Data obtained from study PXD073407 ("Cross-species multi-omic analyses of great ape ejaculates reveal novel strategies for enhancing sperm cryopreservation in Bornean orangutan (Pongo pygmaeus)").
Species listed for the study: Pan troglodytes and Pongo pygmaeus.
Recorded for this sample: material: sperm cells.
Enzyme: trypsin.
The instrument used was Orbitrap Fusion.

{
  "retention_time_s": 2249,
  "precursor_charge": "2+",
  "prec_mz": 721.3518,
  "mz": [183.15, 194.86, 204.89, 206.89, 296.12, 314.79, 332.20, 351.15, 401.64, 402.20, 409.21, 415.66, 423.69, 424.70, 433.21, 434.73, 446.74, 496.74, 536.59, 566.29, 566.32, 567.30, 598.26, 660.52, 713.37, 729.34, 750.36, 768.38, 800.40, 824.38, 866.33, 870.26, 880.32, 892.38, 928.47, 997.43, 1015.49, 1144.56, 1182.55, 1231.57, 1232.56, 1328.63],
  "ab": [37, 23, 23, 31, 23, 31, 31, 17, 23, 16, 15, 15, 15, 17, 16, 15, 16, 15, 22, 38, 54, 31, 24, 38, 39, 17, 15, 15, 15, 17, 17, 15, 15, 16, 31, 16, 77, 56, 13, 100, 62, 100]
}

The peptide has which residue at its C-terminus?
The residue is lysine (K).

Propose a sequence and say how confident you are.
LPSESSQFPHGQK
Confidence in the match: 99%
Other candidates: nothing close

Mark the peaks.
- 183.15: a2
- 409.21: b4-H2O
- 713.37: y6
- 729.34: b7
- 928.47: y8
- 1015.49: y9
- 1144.56: y10
- 1231.57: y11
- 1328.63: y12

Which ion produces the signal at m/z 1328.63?
Ion: y12. m/z: 1328.63. Corresponds to the last 12 residues (PSESSQFPHGQK), charge 1+.

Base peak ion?
Identity of m/z 1231.57: y11 - the last 11 residues (SESSQFPHGQK), charge 1+.